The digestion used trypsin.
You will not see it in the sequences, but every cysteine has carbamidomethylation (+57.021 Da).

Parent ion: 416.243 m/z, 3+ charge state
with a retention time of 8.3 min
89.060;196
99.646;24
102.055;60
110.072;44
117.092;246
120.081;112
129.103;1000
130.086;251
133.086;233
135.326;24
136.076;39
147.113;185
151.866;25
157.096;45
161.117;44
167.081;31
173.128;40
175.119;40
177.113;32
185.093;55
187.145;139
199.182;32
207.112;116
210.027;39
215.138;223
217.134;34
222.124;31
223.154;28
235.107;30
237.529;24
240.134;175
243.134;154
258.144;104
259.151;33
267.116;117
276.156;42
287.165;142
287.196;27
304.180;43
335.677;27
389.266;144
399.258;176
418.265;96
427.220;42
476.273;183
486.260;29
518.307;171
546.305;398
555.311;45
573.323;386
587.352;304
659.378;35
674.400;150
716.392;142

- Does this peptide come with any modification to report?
  None.

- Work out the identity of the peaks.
  102.055 -> E immonium | 120.081 -> F immonium | 129.103 -> y1-H2O | 130.086 -> y1-NH3 | 147.113 -> y1 | 258.144 -> y2-H2O | 276.156 -> y2 | 287.165 -> y5++ | 304.180 -> b2 | 389.266 -> a3 | 427.220 -> internal PSLE | 476.273 -> y4 | 518.307 -> a4 | 546.305 -> b4 | 555.311 -> y5-H2O | 573.323 -> y5 | 674.400 -> b5

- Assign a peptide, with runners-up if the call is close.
  RFIEKPSLEK
Reliability: 99%
Other candidates: none